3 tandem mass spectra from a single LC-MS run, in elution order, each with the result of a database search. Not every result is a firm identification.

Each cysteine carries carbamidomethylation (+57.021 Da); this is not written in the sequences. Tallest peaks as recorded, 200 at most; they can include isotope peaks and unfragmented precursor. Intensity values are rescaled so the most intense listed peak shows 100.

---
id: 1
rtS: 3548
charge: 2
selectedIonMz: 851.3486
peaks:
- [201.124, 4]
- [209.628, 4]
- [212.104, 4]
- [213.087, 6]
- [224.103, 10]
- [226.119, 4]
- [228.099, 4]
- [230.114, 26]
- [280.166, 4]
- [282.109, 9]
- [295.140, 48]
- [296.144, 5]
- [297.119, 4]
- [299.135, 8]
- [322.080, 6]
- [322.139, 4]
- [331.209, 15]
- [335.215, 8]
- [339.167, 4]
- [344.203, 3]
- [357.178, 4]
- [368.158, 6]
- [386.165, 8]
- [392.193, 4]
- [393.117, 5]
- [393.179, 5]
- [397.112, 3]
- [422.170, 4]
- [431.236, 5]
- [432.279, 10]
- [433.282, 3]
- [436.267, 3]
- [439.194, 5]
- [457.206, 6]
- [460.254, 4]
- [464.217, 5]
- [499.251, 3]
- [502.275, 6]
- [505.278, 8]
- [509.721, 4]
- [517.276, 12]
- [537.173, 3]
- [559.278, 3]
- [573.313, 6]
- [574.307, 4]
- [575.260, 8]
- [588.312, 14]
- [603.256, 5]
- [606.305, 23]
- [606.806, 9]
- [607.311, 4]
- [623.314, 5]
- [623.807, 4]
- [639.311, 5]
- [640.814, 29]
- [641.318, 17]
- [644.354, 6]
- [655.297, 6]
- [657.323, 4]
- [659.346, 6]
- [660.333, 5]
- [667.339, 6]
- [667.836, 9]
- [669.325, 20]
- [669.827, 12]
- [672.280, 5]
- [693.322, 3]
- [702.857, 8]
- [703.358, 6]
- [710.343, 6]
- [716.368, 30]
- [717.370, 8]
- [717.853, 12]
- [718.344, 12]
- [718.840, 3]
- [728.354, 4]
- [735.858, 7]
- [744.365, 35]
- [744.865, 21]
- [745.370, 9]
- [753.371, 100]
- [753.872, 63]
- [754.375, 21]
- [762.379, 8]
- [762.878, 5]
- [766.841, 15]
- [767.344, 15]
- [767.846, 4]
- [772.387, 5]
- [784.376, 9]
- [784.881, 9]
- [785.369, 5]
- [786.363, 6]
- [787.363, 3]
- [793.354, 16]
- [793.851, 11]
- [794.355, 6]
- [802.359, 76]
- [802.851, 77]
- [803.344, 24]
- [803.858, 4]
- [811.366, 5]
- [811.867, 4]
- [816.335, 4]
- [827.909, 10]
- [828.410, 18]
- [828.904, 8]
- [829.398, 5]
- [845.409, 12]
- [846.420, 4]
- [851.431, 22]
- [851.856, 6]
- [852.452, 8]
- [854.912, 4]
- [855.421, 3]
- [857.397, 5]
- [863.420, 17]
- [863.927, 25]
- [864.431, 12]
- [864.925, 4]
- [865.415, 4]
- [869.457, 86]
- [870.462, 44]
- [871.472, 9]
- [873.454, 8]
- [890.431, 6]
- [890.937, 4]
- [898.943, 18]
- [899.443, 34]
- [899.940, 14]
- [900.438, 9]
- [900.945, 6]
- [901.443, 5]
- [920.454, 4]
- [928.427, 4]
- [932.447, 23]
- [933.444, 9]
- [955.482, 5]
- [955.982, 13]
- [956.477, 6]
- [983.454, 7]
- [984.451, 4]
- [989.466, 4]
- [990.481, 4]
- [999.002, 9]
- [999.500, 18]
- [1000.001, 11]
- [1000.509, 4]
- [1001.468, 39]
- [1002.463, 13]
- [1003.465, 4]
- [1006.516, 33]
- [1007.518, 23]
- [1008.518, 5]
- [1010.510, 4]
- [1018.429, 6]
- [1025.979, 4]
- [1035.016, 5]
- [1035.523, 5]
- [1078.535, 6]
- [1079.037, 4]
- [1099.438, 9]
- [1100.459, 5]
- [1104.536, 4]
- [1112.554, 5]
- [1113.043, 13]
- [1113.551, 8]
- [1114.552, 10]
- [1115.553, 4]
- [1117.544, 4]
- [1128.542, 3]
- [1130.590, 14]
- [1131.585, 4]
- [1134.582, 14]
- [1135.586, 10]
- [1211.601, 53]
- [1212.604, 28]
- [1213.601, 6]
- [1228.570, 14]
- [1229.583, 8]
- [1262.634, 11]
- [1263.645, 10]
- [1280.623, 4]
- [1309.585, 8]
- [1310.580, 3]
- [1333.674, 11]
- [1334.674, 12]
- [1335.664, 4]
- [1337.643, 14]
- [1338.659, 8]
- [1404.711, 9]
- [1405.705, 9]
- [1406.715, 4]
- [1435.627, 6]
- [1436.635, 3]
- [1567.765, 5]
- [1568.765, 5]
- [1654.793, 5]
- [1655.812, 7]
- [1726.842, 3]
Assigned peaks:
802.36: precursor-H3PO4++
1211.60: y13-H3PO4+
295.14: b4-H3PO4+
1001.47: y11-H3PO4+
716.37: y8+
1212.60: y13-H3PO4+ iso1
932.45: y10+
606.31: y13-H3PO4++
767.34: y16-H3PO4++ iso1
766.84: y16-H3PO4++
331.21: y3+
588.31: y6+
1002.46: y11-H3PO4+ iso1
845.41: y9+
517.28: y5+
1114.55: y12-H3PO4+
606.81: y13-H3PO4++ iso1
1099.44: y11+
933.44: y10+ iso1
505.28: b6-H3PO4+
1309.59: y13+
717.37: y8+ iso1
575.26: a6+
655.30: y13++
1435.63: y15-H3PO4+
1213.60: y13-H3PO4+ iso2
659.35: y7+
322.08: internal PGS[Phospho]
393.12: b4+
672.28: b7-H3PO4+
603.26: b6+
296.14: b4-H3PO4+ iso1
460.25: y4+
846.42: y9+ iso1
767.85: y16-H3PO4++ iso2
1115.55: y12-H3PO4+ iso1
226.12: b3+
607.31: y13-H3PO4++ iso2
1003.47: y11-H3PO4+ iso2
392.19: b5-H3PO4+
1310.58: y13+ iso1
1436.64: y15-H3PO4+ iso1
First choice: APGS[Phospho]PLS[Phospho]SEGAAGEGVR, 0.98
Backbone bonds with an ion: 11 of 16
From protein: CapZ-interacting protein (RCSD1, Q6JBY9)
Location: 213-229
Stretches of unproven order: A1-G3, P5-L6, G15-R17

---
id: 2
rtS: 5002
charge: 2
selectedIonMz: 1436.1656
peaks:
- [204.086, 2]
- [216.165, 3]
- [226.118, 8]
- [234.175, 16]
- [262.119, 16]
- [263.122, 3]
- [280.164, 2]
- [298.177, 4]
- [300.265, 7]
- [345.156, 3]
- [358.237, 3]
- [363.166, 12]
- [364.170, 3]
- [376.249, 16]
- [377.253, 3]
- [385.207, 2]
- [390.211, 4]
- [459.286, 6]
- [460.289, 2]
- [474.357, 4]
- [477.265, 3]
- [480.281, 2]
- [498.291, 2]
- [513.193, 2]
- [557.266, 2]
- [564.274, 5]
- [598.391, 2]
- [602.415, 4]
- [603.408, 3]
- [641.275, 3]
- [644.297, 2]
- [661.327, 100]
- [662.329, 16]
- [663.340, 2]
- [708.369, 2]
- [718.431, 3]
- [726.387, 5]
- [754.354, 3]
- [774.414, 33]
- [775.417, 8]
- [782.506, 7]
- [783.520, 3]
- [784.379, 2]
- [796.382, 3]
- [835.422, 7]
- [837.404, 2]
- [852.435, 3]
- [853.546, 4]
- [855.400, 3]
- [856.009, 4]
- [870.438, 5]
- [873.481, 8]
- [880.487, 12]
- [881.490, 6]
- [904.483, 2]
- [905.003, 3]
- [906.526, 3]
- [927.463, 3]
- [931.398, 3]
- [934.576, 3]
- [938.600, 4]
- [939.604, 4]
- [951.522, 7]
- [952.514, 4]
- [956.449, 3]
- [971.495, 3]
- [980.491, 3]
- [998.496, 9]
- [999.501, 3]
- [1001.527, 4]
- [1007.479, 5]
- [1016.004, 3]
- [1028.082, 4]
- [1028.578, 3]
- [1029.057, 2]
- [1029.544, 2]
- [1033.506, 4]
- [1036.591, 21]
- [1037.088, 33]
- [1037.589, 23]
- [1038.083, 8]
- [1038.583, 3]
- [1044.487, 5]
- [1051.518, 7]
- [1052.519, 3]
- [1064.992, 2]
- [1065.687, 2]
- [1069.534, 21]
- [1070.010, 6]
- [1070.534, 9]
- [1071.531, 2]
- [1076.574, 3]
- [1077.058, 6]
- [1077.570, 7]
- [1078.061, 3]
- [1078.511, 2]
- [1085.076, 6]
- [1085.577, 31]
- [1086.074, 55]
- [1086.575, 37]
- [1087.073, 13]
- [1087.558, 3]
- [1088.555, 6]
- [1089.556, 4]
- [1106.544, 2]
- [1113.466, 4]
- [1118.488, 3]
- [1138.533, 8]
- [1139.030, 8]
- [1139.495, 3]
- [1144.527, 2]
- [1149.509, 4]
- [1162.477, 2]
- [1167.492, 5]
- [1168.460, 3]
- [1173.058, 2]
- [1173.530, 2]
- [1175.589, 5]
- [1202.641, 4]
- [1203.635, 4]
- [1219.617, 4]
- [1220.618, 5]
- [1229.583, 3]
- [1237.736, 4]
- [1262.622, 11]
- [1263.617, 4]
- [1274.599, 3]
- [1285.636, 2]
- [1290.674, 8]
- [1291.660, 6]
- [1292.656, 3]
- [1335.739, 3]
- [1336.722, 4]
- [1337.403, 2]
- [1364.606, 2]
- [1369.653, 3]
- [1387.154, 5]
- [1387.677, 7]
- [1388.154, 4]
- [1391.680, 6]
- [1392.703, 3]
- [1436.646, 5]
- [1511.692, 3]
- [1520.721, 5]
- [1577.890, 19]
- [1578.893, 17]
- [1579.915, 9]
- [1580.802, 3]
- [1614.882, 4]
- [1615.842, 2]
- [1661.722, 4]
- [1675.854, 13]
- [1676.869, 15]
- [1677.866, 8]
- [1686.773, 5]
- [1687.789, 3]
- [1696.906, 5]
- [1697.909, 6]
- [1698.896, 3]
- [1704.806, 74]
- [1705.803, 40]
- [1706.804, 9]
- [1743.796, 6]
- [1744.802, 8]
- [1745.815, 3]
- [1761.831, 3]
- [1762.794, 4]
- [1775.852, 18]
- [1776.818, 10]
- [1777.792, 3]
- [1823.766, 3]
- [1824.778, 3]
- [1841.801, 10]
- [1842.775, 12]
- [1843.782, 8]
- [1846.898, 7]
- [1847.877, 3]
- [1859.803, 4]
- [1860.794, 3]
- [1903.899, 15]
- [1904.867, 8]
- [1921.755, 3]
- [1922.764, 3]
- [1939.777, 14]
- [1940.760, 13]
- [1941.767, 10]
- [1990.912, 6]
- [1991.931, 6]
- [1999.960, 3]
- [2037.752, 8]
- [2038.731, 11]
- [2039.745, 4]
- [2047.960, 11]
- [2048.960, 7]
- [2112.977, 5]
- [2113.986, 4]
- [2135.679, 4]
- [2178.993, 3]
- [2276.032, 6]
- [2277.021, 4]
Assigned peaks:
661.33: y6+
1704.81: y16+
1705.80: y16+ iso1
774.41: y7+
1069.53: b12-H3PO4+
1775.85: y17+
662.33: y6+ iso1
1903.90: y19+
1262.62: y12+
2047.96: y21+
1070.53: b12-H3PO4+ iso1
998.50: b11-H3PO4+
1706.80: y16+ iso2
873.48: y8+
775.42: y7+ iso1
1138.53: y23++
1139.03: y23++ iso1
2048.96: y21+ iso1
1846.90: y18+
1990.91: y20+
1391.68: y13+
1088.56: y10+
2276.03: y23+
1991.93: y20+ iso1
726.39: b7-H3PO4+
1175.59: y11+
564.27: y5+
870.44: b9-H3PO4+
1686.77: y16-H2O+
2112.98: b22-H3PO4+
1167.49: b12+
1387.15: precursor-H3PO4++
1520.72: y14+
1001.53: y9+
2277.02: y23+ iso1
298.18: b3-H3PO4+
2113.99: b22-H3PO4+ iso1
1263.62: y12+ iso1
1089.56: y10+ iso1
1149.51: b12-H2O+
390.21: y3+
1511.69: b16-H3PO4+
927.46: b10-H3PO4+
999.50: b11-H3PO4+ iso1
1999.96: b21-H3PO4+
1687.79: y16-H2O+ iso1
2178.99: y22+
1229.58: y25-H2O++
644.30: y6-NH3+
1071.53: b12-H3PO4+ iso2
1173.53: y24-NH3++
1173.06: y24-H2O++
385.21: internal LPSS
498.29: b5-H3PO4+
First choice: ITT[Phospho]LSPMGSGAAPSEESSSQVLPSSSQR, 0.45; or ITTLS[Phospho]PMGSGAAPSEESSSQVLPSSSQR, 0.30; or IT[Phospho]TLSPMGSGAAPSEESSSQVLPSSSQR, 0.20
Same sequence; the site is what is uncertain.
From protein: KAT8 regulatory NSL complex subunit 3 (KANSL3, Q9P2N6)
Location: 872-899

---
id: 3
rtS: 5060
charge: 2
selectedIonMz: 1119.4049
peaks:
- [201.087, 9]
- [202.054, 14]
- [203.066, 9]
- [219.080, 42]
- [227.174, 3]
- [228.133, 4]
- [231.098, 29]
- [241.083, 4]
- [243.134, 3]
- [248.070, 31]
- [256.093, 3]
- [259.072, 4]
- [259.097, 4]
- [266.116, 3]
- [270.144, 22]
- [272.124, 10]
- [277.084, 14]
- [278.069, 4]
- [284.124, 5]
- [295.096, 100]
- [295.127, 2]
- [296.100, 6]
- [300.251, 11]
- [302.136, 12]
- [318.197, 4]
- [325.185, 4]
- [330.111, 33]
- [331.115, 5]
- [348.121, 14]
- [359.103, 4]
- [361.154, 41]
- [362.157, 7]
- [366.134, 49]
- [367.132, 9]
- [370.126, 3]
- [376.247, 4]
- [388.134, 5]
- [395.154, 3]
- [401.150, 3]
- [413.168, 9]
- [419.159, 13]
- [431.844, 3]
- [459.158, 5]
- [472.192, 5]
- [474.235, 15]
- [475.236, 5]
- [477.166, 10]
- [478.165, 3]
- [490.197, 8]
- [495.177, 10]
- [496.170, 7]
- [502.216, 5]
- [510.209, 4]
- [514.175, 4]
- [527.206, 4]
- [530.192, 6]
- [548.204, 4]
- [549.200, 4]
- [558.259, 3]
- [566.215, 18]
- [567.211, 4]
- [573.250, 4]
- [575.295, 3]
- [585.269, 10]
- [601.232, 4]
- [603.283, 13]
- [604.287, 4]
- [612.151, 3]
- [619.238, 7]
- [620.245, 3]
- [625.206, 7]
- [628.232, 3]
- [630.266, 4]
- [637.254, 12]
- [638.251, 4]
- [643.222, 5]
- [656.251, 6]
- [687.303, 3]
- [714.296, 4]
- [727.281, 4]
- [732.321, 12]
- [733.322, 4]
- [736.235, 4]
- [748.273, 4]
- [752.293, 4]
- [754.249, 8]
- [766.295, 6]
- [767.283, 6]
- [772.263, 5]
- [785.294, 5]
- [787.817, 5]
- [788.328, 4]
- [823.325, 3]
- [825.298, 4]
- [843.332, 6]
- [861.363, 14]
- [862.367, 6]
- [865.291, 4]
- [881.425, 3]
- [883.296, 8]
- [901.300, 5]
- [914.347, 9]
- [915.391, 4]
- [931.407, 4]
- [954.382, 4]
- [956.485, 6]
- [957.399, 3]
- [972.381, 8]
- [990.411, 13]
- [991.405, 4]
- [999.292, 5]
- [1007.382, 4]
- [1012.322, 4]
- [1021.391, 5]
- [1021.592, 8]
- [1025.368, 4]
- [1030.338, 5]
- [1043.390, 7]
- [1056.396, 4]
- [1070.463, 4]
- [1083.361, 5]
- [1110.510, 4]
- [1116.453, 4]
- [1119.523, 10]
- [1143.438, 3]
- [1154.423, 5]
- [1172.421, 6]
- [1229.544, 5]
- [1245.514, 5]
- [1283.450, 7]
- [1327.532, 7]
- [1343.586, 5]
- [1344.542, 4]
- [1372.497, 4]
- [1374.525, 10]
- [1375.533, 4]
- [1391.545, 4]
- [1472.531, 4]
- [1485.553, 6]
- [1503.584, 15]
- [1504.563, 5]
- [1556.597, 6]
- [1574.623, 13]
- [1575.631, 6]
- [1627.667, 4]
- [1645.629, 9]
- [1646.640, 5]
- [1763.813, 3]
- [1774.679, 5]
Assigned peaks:
295.10: y2+
366.13: y3+
219.08: internal AM[Oxidation]
361.15: b3+
248.07: b2+
231.10: y2-CH4SO+
566.22: y5+
474.24: b4+
1503.58: b13-H3PO4+
861.36: b7+
277.08: y2-H2O+
348.12: y3-H2O+
1574.62: b14-H3PO4+
419.16: internal AEAM[Oxidation]
603.28: b5+
990.41: b8+
302.14: y3-CH4SO+
637.25: y6+
732.32: b6+
585.27: b5-H2O+
1374.53: b12-H3PO4+
495.18: y4+
477.17: y4-H2O+
272.12: internal EAA
201.09: internal EA
362.16: b3+ iso1
619.24: y6-H2O+
296.10: y2+ iso1
862.37: b7+ iso1
1575.63: b14-H3PO4+ iso1
766.30: y7+
1774.68: b16-H3PO4+
1021.39: y10-H3PO4+
388.13: internal EEE
475.24: b4+ iso1
502.22: y5-CH4SO+
1375.53: b12-H3PO4+ iso1
1472.53: b12+
733.32: b6+ iso1
548.20: y5-H2O+
604.29: b5+ iso1
748.27: y7-H2O+
573.25: y6-CH4SO+
243.13: internal LE
620.25: y6-H2O+ iso1
478.17: y4-H2O+ iso1
370.13: internal EEE-H2O
227.17: internal LL
First choice: SCLLEEEEES[Phospho]GEEAAEAM[Oxidation]E, 0.99
Backbone bonds with an ion: 13 of 18
From protein: Ribonuclease P/MRP protein subunit POP5 (POP5, Q969H6)
Location: 145-163
Stretches of unproven order: S1-C2, E9-E12, M18-E19

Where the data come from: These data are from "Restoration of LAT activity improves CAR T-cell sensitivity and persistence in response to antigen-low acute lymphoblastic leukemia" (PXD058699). Taxon: Homo sapiens. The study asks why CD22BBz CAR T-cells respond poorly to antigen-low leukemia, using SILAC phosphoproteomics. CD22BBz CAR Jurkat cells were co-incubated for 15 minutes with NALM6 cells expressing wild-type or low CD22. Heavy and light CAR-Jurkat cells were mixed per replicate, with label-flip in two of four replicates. The proteins had been digested by trypsin. Recorded with HCD fragmentation (instrument: Q Exactive HF-X).